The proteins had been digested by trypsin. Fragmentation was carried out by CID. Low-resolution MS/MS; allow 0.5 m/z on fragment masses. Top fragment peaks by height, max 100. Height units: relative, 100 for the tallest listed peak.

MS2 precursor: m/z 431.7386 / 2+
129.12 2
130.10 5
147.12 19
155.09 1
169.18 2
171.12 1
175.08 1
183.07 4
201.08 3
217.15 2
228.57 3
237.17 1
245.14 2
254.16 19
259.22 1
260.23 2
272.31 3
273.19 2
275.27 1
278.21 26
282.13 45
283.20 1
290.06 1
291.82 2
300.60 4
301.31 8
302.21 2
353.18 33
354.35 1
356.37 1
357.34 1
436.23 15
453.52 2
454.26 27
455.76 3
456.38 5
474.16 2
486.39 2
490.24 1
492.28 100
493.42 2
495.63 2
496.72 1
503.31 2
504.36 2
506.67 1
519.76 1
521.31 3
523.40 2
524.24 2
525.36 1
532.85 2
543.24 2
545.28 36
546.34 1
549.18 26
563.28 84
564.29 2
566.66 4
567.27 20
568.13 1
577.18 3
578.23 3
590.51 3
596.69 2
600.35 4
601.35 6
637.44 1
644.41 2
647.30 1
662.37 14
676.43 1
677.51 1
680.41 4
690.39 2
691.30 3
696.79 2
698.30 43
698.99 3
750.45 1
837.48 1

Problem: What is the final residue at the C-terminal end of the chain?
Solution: Lysine, K.

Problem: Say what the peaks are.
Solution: 147.12 y1, 278.21 y2, 492.28 y4, 563.28 y5, 662.37 y6, 201.08 b2, 129.12 y1-H2O, 130.10 y1-NH3, 644.41 y6-H2O, 183.07 b2-H2O, 353.18 b4-H2O, 454.26 b5-H2O, 567.27 b6-H2O, 698.30 b7-H2O, 272.31 a3, 282.13 b3-H2O or y5++, 354.35 b4-H2O isotope, 493.42 y4 isotope, 564.29 y5 isotope, 568.13 b6-H2O isotope

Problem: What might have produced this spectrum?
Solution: EAVATIMK
Certainty: high

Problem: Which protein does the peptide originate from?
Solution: Large ribosomal subunit protein bL17 (rplQ, Q6MJ37, Bdellovibrio bacteriovorus), residues 75 to 82.

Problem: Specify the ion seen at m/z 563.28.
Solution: The signal at m/z 563.28 corresponds to y5, namely the last 5 residues (ATIMK), charge 1+.

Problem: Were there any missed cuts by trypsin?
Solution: It has none.

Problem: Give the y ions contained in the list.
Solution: y1, y2, y4, y5 and y6.